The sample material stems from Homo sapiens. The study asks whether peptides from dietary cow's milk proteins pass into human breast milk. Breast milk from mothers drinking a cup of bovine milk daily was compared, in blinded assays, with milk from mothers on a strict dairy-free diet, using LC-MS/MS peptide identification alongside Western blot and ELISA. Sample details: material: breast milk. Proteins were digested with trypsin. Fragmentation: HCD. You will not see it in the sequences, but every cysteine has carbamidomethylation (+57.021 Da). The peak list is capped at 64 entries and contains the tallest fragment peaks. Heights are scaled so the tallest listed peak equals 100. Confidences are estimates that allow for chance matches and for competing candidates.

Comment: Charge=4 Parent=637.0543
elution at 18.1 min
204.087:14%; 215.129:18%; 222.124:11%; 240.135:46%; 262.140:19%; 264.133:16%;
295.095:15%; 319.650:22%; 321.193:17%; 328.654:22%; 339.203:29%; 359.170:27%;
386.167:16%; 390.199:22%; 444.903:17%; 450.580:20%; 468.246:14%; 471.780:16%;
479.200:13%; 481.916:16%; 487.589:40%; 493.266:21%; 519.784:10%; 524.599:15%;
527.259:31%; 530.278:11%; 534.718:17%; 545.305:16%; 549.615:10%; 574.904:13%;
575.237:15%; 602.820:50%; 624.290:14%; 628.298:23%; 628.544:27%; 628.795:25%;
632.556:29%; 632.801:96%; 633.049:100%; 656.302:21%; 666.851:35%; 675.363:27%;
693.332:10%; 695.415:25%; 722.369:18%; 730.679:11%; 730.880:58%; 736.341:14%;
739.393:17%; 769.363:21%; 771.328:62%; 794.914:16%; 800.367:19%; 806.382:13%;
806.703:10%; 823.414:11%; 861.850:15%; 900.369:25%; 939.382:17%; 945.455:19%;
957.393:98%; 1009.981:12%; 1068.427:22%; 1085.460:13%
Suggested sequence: [-17.0265]-QKVEKVKHEDQQQGEDEHQDK
Est. probability: 99%
Close rivals: -
Modified residues: cyclisation to pyroglutamate on the N-terminus; Molecular formula: C105H165N33O41; Intensity explained: 78%; Precursor neutral mass: 2544.188 Da
Ion assignments:
204.087:14% (?); 215.129:18% (?); 222.124:11% (b2-H2O); 240.135:46% (b2); 262.140:19% (y2); 264.133:16% (y4^2);
295.095:15% (?); 319.650:22% (y5-H2O^2); 321.193:17% (b3-H2O); 328.654:22% (y5^2); 339.203:29% (b3); 359.170:27% (?);
386.167:16% (y6^2); 390.199:22% (y3); 444.903:17% (b11^3); 450.580:20% (?); 468.246:14% (b4); 471.780:16% (b8-H2O^2);
479.200:13% (y8^2); 481.916:16% (?); 487.589:40% (b12^3); 493.266:21% (?); 519.784:10% (?); 524.599:15% (?);
527.259:31% (y4); 530.278:11% (b13^3); 534.718:17% (y9-NH3^2); 545.305:16% (b9^2); 549.615:10% (?); 574.904:13% (y14^3);
575.237:15% (y14^3 isotope); 602.820:50% (b10^2); 624.290:14% (?); 628.298:23% (?); 628.544:27% (?); 628.795:25% (?);
632.556:29% (precursor-H2O^4); 632.801:96% (precursor-NH3^4); 633.049:100% (precursor-NH3^4 isotope); 656.302:21% (y5); 666.851:35% (b11^2); 675.363:27% (?);
693.332:10% (?); 695.415:25% (b6); 722.369:18% (b12-NH3^2); 730.679:11% (?); 730.880:58% (b12^2); 736.341:14% (y18^3);
739.393:17% (?); 769.363:21% (y19^3); 771.328:62% (y6); 794.914:16% (b13^2); 800.367:19% (b20^3); 806.382:13% (?);
806.703:10% (?); 823.414:11% (b14^2); 861.850:15% (y14^2); 900.369:25% (y7); 939.382:17% (y8-H2O); 945.455:19% (b16^2);
957.393:98% (y8); 1009.981:12% (b17^2); 1068.427:22% (y9-NH3); 1085.460:13% (y9)